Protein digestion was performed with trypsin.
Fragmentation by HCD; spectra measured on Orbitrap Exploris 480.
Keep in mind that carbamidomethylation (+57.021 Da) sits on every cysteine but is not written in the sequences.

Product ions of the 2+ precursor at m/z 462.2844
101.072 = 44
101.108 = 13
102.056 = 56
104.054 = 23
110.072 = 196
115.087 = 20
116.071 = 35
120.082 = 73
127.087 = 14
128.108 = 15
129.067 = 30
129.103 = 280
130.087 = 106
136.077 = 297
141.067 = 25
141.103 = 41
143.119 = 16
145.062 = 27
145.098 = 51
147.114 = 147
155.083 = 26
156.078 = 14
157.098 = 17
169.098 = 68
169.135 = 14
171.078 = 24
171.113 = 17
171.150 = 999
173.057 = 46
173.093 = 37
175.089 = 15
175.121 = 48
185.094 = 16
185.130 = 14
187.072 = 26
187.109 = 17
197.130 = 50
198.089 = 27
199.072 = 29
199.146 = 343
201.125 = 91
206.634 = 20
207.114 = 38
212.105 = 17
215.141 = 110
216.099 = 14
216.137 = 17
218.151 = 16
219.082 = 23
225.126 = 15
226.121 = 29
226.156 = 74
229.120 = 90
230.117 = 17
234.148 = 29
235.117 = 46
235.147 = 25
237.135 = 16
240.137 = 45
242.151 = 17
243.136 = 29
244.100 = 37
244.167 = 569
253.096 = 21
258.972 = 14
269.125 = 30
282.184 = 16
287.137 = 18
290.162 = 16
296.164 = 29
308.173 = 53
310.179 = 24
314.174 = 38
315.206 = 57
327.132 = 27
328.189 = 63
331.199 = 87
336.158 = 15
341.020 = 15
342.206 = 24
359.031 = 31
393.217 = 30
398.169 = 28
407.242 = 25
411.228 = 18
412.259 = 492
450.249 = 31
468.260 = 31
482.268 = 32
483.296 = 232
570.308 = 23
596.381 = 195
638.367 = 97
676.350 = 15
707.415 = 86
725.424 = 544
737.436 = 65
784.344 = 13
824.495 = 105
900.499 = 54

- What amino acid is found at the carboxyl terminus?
  Lysine, symbol K.

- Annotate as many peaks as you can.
  147.114 [y1 +K]; 244.167 [y2 +P]; 315.206 [y3 +A]; 412.259 [y4 +P]; 206.634 [y4^2+]; 483.296 [y5 +A]; 242.151 [y5^2+]; 596.381 [y6 +I]; 725.424 [y7 +E]; 824.495 [y8 +V]; 199.146 [b2 +VV]; 328.189 [b3 +E]; 129.103 [y1-H2O]; 130.087 [y1-NH3]; 226.156 [y2-H2O]; 707.415 [y7-H2O]; 310.179 [b3-H2O]; 171.150 [a2]; 141.103 [int. AP-CO]; 169.098 [int. AP]; 185.130 [int. IA]; 201.125 [int. VE-CO]; 215.141 [int. EI-CO]; 225.126 [int. EI-H2O]; 229.120 [int. VE]; 240.137 [int. APA]; 243.136 [int. EI]; 282.184 [int. IAP]; 296.164 [int. EIA-H2O]; 314.174 [int. EIA]; 342.206 [int. VEI]; 411.228 [int. EIAP]; 101.108 [immonium K]; 102.056 [immonium E]

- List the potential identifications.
  VVEIAPAPK
Estimated confidence: 99%
Alternative assignments: -

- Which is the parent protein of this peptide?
  Pyruvate carboxylase (A0A8R2GAI3), residues 277 to 285; it is shared, with other genes numbering 3.